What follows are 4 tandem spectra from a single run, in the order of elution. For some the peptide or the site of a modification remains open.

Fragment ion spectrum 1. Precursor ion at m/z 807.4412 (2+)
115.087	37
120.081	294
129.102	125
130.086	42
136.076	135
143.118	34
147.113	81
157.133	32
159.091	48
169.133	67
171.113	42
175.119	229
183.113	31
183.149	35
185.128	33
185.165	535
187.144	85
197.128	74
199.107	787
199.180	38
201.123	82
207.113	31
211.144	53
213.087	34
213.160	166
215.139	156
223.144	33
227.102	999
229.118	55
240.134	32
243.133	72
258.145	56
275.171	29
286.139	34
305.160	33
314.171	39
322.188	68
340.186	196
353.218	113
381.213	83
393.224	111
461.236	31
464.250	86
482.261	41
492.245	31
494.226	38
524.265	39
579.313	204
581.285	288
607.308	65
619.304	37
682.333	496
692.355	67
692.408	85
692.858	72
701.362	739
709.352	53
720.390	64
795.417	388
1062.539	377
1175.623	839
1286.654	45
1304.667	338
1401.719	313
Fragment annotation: [(227.102, "int. PE"), (1175.623, "y11"), (199.107, "int. PE-CO"), (701.362, "y13++"), (185.165, "a2"), (682.333, "y6"), (795.417, "y7"), (1062.539, "y10"), (1304.667, "y12"), (1401.719, "y13"), (120.081, "Imm-F"), (581.285, "y5"), (175.119, "y1"), (579.313, "y11-H2O++"), (340.186, "int. IPE"), (213.160, "b2"), (215.139, "int. LT"), (393.224, "y3"), (187.144, "int. LT-CO"), (381.213, "int. LN[Ammonia-loss]GL"), (197.128, "int. LT-H2O"), (243.133, "int. EL"), (692.858, "y13-H2O++ 13C"), (322.188, "y2"), (692.355, "y13-H2O++"), (607.308, "int. PELN[Ammonia-loss]GL"), (211.144, "int. IP"), (1286.654, "y12-H2O"), (171.113, "int. GL"), (524.265, "y4"), (494.226, "int. PELN[Ammonia-loss]G"), (183.149, "int. IP-CO"), (143.118, "int. GL-CO"), (305.160, "y2-NH3")]
ID: VIPELN[Ammonia-loss]GLLTGMAFR [favoured, 70%]
Measured neutral mass: 1612.868 Da

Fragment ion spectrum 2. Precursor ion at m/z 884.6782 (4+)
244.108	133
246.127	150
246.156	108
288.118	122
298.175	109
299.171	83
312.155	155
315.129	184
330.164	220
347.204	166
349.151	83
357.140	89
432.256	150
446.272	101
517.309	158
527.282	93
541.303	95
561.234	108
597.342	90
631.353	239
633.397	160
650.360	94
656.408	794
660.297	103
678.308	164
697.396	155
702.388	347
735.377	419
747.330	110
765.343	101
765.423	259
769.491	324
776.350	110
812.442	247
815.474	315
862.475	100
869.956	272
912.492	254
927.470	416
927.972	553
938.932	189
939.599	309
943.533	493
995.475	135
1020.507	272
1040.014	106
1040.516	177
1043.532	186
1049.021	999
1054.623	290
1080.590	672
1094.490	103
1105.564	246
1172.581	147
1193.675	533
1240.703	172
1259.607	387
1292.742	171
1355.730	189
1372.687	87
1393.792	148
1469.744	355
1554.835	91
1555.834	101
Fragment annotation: [(1049.021, "y19++"), (1080.590, "y10"), (927.972, "y17++ 13C"), (1193.675, "y11"), (943.533, "y9"), (927.470, "y17++"), (702.388, "y7"), (815.474, "y8"), (869.956, "y16++"), (1020.507, "y18++"), (812.442, "y15++"), (1105.564, "y20++"), (631.353, "y6"), (330.164, "b3"), (1040.516, "y19-NH3++"), (1292.742, "y12"), (347.204, "y3"), (678.308, "b6"), (517.309, "y5"), (697.396, "y13++"), (312.155, "b3-H2O"), (1393.792, "y13"), (244.108, "int. GW"), (288.118, "int. TDA"), (747.330, "b7-H2O"), (246.156, "y2"), (1040.014, "y19-H2O++"), (1094.490, "b10"), (660.297, "b6-H2O"), (446.272, "y4"), (765.343, "b7"), (597.342, "y11++"), (349.151, "int. YGQ"), (299.171, "int. LAN")]
ID: VETYGQSITDAC[Carbamidomethyl]IGWDDTETVLHQLANAVTAR with an M+1 precursor [secure, 99%]
Measured neutral mass: 3534.684 Da (M+1 peak)

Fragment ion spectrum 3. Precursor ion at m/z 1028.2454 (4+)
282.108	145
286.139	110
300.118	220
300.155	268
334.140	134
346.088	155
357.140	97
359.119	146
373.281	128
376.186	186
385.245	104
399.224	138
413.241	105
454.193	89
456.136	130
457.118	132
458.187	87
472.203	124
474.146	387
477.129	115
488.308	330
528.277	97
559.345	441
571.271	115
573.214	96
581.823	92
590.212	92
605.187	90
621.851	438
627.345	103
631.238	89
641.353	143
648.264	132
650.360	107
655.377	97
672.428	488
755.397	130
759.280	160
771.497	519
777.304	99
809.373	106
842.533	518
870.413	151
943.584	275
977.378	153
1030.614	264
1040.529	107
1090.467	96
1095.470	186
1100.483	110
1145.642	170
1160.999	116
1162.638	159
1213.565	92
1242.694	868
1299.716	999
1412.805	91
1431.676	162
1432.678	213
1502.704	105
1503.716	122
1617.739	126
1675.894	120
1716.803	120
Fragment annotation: [(1299.716, "y13"), (1242.694, "y12"), (771.497, "y7"), (842.533, "y8"), (672.428, "y6"), (559.345, "y5"), (621.851, "y12++"), (474.146, "int. QDDD"), (488.308, "y4"), (943.584, "y9"), (300.155, "int. LAD"), (1030.614, "y10"), (300.118, "int. PDS"), (1432.678, "b13 13C"), (1095.470, "b20++"), (376.186, "int. IFD"), (1145.642, "y11"), (1431.676, "b13"), (346.088, "int. DDD"), (977.378, "b9"), (359.119, "int. DEN"), (282.108, "int. PDS-H2O"), (641.353, "y13-H2O++"), (399.224, "int. VLAD"), (334.140, "b3"), (648.264, "b6"), (373.281, "y3"), (1617.739, "b15"), (472.203, "int. PDSTA"), (1503.716, "b14 13C"), (1716.803, "b16"), (1160.999, "b21++"), (571.271, "int. PDSTAV"), (477.129, "int. DDDM"), (286.139, "int. VAD"), (650.360, "y13++"), (809.373, "b15++"), (1502.704, "b14"), (413.241, "int. LADI"), (385.245, "int. TAVL"), (777.304, "b7"), (357.140, "int. GPDS"), (1090.467, "b10"), (1412.805, "y14"), (631.238, "b6-NH3"), (458.187, "int. DVQD")]
ID: AFDENAEAEIKNVADVQDDDMIFDLGPDSTAVLADIIK with an M+2 precursor [secure, 99%]
Measured neutral mass: 4108.952 Da (M+2 peak)

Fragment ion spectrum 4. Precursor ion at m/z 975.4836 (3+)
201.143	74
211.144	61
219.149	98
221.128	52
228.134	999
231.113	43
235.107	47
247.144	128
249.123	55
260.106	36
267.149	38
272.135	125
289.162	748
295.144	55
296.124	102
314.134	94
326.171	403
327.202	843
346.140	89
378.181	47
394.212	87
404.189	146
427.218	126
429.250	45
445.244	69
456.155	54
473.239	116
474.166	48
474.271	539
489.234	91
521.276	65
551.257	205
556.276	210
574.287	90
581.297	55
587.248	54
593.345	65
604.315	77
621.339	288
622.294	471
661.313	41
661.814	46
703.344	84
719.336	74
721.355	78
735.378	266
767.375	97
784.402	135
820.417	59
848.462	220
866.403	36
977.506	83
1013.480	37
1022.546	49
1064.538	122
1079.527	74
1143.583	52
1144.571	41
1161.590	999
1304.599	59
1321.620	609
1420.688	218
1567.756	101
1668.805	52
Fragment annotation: [(228.134, "b2"), (1161.590, "y10"), (327.202, "b3"), (289.162, "y2"), (1321.620, "y11"), (474.271, "b4"), (622.294, "y5"), (326.171, "int. PLD"), (621.339, "b5"), (735.378, "y6"), (848.462, "y7"), (1420.688, "y12"), (551.257, "y4"), (404.189, "y3"), (784.402, "b6"), (247.144, "int. VF"), (427.218, "int. PSEL"), (272.135, "y2-NH3"), (1064.538, "y9"), (473.239, "int. PLDF"), (296.124, "int. PSE-H2O"), (1567.756, "y13"), (219.149, "int. VF-CO"), (314.134, "int. PSE"), (489.234, "int. YPLD"), (574.287, "int. PLDFT"), (394.212, "int. VFF"), (977.506, "y8"), (721.355, "int. PLDFTF"), (521.276, "int. FYPL"), (593.345, "a5"), (211.144, "int. PL"), (1304.599, "y11-NH3"), (295.144, "int. FF"), (581.297, "y10++"), (249.123, "int. FT"), (221.128, "int. FT-CO"), (1143.583, "y10-H2O"), (1668.805, "y14"), (474.166, "int. C[Carbamidomethyl]PSE"), (661.814, "y11++ 13C"), (231.113, "int. FT-H2O"), (1144.571, "y10-NH3"), (661.313, "y11++"), (267.149, "int. FF-CO"), (260.106, "int. VC[Carbamidomethyl]")]
ID: [Carbamidomethyl]-AVVFFYPLDFTFVC[Carbamidomethyl]PSELIAFDNR [favoured, 75%]
Measured neutral mass: 2923.429 Da

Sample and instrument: The sample was prepared from Aliivibrio salmonicida LFI1238. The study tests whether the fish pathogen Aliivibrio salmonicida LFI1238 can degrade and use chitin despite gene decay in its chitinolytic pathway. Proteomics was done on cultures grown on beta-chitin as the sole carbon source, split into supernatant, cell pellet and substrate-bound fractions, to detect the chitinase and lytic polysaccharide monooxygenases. The peptides come from proteins digested with trypsin. Acquisition: HCD on Q Exactive.